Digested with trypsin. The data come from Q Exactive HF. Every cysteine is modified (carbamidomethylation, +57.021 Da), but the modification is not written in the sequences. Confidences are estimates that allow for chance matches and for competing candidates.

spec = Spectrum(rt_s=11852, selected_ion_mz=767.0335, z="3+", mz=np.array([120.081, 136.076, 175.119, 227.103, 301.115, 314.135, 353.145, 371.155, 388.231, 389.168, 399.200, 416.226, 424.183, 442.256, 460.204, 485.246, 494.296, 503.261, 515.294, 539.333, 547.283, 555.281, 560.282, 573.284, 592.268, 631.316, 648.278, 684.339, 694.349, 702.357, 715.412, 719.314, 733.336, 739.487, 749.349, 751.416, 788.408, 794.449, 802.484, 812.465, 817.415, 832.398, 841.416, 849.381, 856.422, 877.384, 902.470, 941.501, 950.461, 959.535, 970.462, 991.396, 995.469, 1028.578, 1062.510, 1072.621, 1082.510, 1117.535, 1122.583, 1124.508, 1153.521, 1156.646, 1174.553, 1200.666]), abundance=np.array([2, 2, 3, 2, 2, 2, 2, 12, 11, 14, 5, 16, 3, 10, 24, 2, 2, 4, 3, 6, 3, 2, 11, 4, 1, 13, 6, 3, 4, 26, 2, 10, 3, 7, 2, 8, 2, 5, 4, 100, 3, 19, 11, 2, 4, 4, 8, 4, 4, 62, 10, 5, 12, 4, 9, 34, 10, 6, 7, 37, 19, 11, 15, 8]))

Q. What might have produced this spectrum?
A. FFSHEAIYEICSIAAGN[Deamidated]GVGR
Match confidence: 0.98

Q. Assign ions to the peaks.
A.
ion	m/z
y1 +R	175.119
y4 +GVG	388.231
y5 +N[Deamidated]	503.261
y6 +G	560.282
y7 +A	631.316
y8 +A	702.357
y10 +SI	902.470
y11 +C	1062.510
b5	648.278
b6 +A	719.314
b7 +I	832.398
b8 +Y	995.469
b9 +E	1124.508
y16-H2O++	817.415
y18-H2O++	950.461
internal-AGN[Deamidated]G	301.115
imm(F)	120.081
imm(Y)	136.076

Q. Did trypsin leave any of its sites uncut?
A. Missed sites: 0.

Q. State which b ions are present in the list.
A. b5, b6, b7, b8 and b9.

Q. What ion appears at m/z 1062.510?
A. The signal at m/z 1062.510 corresponds to y11, namely the last 11 residues (CSIAAGNGVGR), charge 1+.

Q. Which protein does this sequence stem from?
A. phosphoglucomutase (alpha-D-glucose-1,6-bisphosphate-dependent) (BN1205_033350, A0A0F7USE7, Toxoplasma gondii), residues 91 to 111.